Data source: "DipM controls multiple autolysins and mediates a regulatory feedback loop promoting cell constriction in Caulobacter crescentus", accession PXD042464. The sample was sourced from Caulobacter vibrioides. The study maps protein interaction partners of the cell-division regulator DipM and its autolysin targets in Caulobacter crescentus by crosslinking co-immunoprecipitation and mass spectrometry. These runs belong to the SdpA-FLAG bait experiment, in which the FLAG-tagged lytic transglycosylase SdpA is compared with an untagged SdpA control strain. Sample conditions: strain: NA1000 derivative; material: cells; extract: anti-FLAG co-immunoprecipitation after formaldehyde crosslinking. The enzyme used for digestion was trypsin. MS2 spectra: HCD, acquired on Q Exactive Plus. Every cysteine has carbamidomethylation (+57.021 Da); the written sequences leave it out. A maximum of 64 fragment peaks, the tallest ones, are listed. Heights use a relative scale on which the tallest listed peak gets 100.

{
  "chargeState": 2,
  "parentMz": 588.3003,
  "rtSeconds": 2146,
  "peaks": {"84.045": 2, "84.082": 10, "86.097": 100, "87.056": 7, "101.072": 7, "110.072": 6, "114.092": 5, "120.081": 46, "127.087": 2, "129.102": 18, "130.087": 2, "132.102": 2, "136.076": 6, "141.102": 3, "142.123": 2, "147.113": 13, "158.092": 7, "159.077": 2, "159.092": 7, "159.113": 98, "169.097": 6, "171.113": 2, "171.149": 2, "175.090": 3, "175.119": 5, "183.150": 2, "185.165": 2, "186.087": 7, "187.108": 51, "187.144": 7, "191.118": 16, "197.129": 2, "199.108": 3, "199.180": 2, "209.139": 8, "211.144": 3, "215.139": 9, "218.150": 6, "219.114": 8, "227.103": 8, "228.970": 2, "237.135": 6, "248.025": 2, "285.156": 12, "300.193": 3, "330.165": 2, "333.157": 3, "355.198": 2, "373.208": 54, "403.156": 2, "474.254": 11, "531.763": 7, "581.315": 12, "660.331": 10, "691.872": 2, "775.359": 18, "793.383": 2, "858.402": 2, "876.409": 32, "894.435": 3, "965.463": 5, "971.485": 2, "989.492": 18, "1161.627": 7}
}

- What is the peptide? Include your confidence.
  {"SVITDWTPEK": "99%"}

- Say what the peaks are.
  147.113: y1, 373.208: y3, 474.254: y4, 660.331: y5, 775.359: y6, 876.409: y7, 989.492: y8, 187.108: b2, 300.193: b3, 129.102: y1-H2O, 130.087: y1-NH3, 355.198: y3-H2O, 858.402: y7-H2O, 971.485: y8-H2O, 169.097: b2-H2O, 159.113: a2, 171.113: internal-TP-CO, 187.144: internal-IT-CO, 197.129: internal-IT-H2O, 199.108: internal-TP, 215.139: internal-IT, 227.103: internal-PE, 330.165: internal-ITD, 84.045: immonium E-H2O, 84.082: immonium K-NH3, 86.097: immonium L/I, 159.092: immonium W

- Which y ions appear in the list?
  y1, y3, y4, y5, y6, y7 and y8.

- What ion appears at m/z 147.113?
  m/z 147.113 is due to y1, that is, the last residue (K), charge 1+.